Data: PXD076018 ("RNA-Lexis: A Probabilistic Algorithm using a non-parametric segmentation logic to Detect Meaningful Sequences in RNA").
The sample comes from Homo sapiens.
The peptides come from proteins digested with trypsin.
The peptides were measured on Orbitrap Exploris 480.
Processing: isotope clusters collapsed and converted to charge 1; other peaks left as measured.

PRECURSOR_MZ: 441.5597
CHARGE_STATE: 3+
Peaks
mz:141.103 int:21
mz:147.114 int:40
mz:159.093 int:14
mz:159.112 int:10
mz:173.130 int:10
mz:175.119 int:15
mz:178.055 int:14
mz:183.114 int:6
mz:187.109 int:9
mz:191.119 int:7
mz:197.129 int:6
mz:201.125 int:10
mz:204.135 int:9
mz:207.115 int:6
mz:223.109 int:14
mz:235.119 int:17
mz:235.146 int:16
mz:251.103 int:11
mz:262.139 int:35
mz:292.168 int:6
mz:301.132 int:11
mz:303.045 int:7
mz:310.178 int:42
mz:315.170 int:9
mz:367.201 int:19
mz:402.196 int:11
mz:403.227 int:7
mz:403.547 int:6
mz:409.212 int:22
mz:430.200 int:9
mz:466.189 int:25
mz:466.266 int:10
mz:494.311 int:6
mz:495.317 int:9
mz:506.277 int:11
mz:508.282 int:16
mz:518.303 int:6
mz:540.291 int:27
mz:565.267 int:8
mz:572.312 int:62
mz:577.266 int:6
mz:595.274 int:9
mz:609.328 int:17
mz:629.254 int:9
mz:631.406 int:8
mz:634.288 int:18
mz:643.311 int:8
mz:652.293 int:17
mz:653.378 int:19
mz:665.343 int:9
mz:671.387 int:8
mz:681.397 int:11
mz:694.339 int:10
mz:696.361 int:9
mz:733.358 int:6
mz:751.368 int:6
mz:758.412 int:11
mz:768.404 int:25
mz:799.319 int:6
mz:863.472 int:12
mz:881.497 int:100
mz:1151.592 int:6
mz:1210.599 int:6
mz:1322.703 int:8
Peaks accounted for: y1 (147.114), y2 (310.178), y4 (572.312), y5 (671.387), y6 (758.412), b2 (315.170), b3 (402.196), b4 (565.267), b5 (652.293), b6 (751.368), y2-H2O (292.168), b5-H2O (634.288), b6-H2O (733.358)
Call: K[Carbamidomethyl]ESYSVYVYK
Est. probability: 0.35
Other contenders: [Carbamidomethyl]-KESYSVYVYK (0.30); KE[Carbamidomethyl]SYSVYVYK (0.10)
Same sequence; the site is what is uncertain.
Observed mass: 1321.657 Da